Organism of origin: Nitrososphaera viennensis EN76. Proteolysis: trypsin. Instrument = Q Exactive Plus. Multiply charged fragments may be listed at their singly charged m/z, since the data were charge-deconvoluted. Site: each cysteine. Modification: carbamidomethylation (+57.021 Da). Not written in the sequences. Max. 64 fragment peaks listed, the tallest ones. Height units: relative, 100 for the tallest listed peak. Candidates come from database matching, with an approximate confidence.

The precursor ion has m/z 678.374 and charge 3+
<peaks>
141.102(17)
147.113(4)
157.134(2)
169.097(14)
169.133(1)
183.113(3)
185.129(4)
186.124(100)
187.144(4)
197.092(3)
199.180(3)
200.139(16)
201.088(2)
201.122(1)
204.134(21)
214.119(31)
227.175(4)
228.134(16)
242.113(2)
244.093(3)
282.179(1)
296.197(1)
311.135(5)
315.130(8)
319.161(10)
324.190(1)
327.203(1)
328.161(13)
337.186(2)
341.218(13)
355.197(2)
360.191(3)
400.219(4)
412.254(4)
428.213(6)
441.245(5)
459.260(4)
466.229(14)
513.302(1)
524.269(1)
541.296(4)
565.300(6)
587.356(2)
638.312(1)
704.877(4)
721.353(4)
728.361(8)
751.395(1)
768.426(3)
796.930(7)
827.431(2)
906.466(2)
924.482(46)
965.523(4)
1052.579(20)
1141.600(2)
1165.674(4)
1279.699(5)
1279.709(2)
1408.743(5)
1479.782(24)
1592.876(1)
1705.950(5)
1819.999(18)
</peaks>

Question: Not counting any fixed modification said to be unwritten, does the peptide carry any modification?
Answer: No.

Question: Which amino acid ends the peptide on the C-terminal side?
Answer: Lysine [K].

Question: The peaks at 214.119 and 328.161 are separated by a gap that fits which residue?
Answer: Measured gap 114.042 versus residue mass 114.043: a match to asparagine (N).

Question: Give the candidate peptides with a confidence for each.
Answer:
  NVNLLAENIKPVYVFDGK, high, 99%

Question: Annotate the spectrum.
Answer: y(1) 147.11, y(2) 204.13, y(3) 319.16, y(4) 466.23, y(5) 565.30, y(6) 728.36, y(7) 827.43, y(8) 924.48, y(9) 1052.58, y(11) 1279.71, y(12) 1408.74, y(12) 2+ 704.88, y(13) 1479.78, y(14) 1592.88, y(14) 2+ 796.93, y(15) 1705.95, y(16) 1820.00, b(2) 214.12, b(3) 328.16, b(4) 441.25, y(8)-H2O 906.47, b(2)-NH3 197.09, b(3)-NH3 311.14, a(2) 186.12, int(LA-CO) 157.13, int(LA) 185.13, int(LL-CO) 199.18, int(NL-CO) 200.14, int(AE) 201.09, int(LL) 227.18, int(NL) 228.13, int(EN) 244.09, int(AEN) 315.13, int(VNL) 327.20, int(NLL) 341.22, int(PVY) 360.19, int(NLLA) 412.25, int(LAEN) 428.21, int(PVYV) 459.26, int(PVYVFD) 721.35

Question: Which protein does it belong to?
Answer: Flap endonuclease 1 (fen, A0A060HFX3), residues 65 to 82.

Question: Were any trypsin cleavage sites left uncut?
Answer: None.

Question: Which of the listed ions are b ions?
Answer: b2, b3 and b4.